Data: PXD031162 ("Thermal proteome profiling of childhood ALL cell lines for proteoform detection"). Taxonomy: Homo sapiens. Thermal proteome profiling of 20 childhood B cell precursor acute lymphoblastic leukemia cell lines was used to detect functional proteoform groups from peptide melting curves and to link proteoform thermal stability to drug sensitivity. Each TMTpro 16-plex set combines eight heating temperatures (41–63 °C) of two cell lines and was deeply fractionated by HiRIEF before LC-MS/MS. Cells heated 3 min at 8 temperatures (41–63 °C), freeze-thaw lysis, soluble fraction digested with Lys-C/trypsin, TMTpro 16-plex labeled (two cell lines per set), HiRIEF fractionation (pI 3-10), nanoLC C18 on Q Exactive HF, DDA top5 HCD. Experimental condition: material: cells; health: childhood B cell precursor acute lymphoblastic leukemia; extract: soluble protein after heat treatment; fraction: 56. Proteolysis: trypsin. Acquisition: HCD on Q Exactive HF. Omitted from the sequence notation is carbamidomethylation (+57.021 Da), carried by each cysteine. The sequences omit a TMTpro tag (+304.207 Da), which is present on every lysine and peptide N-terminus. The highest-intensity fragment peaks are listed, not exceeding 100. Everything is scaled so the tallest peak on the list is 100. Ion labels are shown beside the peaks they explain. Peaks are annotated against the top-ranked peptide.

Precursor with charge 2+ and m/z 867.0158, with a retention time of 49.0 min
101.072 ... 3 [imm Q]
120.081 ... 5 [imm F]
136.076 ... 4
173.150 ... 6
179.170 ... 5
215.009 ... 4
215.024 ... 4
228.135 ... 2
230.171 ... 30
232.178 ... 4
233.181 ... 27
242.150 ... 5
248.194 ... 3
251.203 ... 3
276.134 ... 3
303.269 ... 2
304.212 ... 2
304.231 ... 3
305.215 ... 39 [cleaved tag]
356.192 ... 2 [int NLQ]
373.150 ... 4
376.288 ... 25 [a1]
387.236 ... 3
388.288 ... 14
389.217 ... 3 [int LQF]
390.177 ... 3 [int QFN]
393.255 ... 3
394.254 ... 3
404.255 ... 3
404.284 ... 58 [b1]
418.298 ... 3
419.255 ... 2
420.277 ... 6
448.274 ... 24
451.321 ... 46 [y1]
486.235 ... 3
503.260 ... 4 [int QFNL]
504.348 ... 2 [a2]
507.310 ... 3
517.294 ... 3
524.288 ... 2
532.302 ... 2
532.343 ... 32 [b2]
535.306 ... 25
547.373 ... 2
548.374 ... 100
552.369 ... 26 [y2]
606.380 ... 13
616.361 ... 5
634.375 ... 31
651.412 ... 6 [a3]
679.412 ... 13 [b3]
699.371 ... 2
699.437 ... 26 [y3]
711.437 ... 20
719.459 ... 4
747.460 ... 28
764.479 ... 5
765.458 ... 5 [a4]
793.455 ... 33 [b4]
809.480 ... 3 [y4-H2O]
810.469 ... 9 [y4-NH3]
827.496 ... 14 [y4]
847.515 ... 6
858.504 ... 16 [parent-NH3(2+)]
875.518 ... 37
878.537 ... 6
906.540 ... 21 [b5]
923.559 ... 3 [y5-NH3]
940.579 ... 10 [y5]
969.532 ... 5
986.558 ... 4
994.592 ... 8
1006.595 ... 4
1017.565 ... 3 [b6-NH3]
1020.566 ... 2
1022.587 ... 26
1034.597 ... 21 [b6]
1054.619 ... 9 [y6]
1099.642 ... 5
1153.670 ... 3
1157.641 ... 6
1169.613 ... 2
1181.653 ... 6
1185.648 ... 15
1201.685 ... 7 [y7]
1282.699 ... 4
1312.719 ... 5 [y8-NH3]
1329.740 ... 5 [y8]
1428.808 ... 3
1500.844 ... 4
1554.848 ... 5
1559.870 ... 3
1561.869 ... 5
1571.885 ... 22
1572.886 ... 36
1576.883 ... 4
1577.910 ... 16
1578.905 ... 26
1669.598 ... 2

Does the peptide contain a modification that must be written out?
Modifications to report: none.

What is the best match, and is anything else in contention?
VQFNLQFTK (0.99)

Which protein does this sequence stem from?
Spindle assembly abnormal protein 6 homolog (SASS6, Q6UVJ0), residues 559 to 567.

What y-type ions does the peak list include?
y1, y2, y3, y4, y5, y6, y7 and y8.

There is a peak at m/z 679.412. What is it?
That's b3 at m/z 679.412, in other words the first 3 residues (VQF), charge 1+.